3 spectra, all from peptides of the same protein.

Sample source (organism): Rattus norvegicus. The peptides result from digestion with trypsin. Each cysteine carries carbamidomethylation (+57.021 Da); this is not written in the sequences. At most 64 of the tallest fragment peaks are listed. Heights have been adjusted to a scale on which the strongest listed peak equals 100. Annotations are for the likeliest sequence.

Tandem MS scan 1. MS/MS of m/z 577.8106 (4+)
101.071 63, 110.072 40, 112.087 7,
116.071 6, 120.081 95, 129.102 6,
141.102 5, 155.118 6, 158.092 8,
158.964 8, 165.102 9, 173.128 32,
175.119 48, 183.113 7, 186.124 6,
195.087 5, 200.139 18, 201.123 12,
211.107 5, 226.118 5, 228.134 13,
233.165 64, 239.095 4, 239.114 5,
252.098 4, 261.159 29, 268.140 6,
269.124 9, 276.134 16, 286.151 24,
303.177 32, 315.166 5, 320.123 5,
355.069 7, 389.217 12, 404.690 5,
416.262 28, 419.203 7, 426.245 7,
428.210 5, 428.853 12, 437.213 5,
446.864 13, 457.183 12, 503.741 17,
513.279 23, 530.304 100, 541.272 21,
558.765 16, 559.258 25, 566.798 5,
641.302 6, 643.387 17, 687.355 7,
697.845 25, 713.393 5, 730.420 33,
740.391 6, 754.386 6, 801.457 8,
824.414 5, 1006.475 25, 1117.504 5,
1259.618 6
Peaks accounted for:
m/z 175.119: y1
m/z 303.177: y2
m/z 416.262: y3
m/z 530.304: y4
m/z 643.387: y5
m/z 730.420: y6
m/z 801.457: y7
m/z 261.159: b2
m/z 389.217: b3
m/z 566.798: b10^2
m/z 697.845: b12^2
m/z 754.386: b13^2
m/z 158.092: y1-17
m/z 286.151: y2-17
m/z 513.279: y4-17
m/z 713.393: y6-17
m/z 824.414: b15-18^2
m/z 233.165: a2
m/z 173.128: int(SI-28)
m/z 183.113: int(SI-18)
m/z 195.087: int(HG)
m/z 200.139: int(IN-28)
m/z 201.123: int(SI)
m/z 226.118: int(QP)
m/z 228.134: int(IN)
m/z 239.114: int(TH)
m/z 276.134: int(FQ)
m/z 315.166: int(SIN)
m/z 320.123: int(GFD)
m/z 437.213: int(PTHT)
m/z 457.183: int(HGFD)
m/z 687.355: int(PTHTIH)
m/z 101.071: imm(Q)
m/z 110.072: imm(H)
m/z 112.087: imm(R-17)
m/z 120.081: imm(F)
Best hit: LFQPTHTIHGFDLASINIQR (prob. 0.99)

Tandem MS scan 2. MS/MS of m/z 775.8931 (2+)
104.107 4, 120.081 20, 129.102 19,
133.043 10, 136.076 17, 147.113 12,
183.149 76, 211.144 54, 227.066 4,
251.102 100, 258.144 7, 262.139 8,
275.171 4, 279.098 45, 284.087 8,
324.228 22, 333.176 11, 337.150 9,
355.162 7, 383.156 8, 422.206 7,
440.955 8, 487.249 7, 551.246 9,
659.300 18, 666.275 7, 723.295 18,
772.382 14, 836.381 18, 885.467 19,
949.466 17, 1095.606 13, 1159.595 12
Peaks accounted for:
m/z 147.113: y1
m/z 275.171: y2
m/z 422.206: y3
m/z 551.246: y4
m/z 666.275: y5
m/z 723.295: y6
m/z 836.381: y7
m/z 949.466: y8
m/z 1159.595: y10
m/z 279.098: b2
m/z 129.102: y1-18
m/z 258.144: y2-17
m/z 487.249: y4-64
m/z 659.300: y6-64
m/z 772.382: y7-64
m/z 885.467: y8-64
m/z 1095.606: y10-64
m/z 251.102: a2
m/z 183.149: int(LP-28)
m/z 211.144: int(LP)
m/z 324.228: int(LPI)
m/z 136.076: imm(Y)
Best hit: DYLPILLGDEM(+15.99)QK (prob. 0.99)

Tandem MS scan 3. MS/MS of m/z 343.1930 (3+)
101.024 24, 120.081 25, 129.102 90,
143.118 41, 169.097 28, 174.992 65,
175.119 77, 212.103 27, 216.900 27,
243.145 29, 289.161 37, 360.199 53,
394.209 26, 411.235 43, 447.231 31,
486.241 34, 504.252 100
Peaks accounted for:
m/z 175.119: y1
m/z 289.161: y2
m/z 360.199: y3
m/z 447.231: y4
m/z 504.252: y5
m/z 243.145: b2
m/z 411.235: b4
m/z 486.241: y5-18
m/z 394.209: b4-17
m/z 169.097: int(PA)
m/z 212.103: int(NP)
Best hit: KNPALGSANR (prob. 0.99)

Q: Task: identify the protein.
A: Lactoperoxidase (Lpo, A0ABK0KX43).

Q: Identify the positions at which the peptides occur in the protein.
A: KNPALGSANR (203-212), DYLPILLGDEMQK (482-494), LFQPTHTIHGFDLASINIQR (592-611).

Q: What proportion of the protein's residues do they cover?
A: Sequence coverage: 43/766 residues, 6%.